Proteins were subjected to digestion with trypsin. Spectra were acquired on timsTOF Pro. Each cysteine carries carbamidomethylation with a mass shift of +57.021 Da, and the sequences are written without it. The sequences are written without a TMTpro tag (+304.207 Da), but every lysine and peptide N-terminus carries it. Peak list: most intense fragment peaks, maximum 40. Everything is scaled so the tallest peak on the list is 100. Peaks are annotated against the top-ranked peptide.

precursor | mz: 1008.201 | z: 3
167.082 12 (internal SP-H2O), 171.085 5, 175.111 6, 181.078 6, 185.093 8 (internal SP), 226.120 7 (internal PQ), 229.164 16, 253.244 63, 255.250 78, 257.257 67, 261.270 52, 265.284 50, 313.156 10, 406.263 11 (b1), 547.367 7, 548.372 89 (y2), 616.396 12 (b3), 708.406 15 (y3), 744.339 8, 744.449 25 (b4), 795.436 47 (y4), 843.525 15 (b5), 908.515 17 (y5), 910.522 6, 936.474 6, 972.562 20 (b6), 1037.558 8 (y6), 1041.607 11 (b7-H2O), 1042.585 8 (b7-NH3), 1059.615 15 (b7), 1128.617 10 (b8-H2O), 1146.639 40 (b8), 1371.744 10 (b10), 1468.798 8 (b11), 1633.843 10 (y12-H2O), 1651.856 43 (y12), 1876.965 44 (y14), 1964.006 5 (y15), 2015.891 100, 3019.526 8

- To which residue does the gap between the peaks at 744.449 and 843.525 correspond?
  Observed difference: 99.076. Matching residue: valine (V). Residue mass: 99.068.

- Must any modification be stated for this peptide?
  No, nothing to report.

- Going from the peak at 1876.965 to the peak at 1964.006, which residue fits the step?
  They sit 87.041 apart, and that matches serine (S) (residue mass 87.032).

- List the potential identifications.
  TPIQVESSPQPSLSTEELSCPK
Confidence in the match: secure, 99%

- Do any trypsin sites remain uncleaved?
  It has none.

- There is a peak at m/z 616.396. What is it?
  m/z 616.396 is assigned as b3, that is, the first 3 residues (TPI), charge 1+.

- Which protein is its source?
  Cell division cycle associated 3 (Cdca3, G3GUP6), residues 37 to 58.

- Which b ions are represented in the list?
  b1, b3, b4, b5, b6, b7, b8, b10 and b11.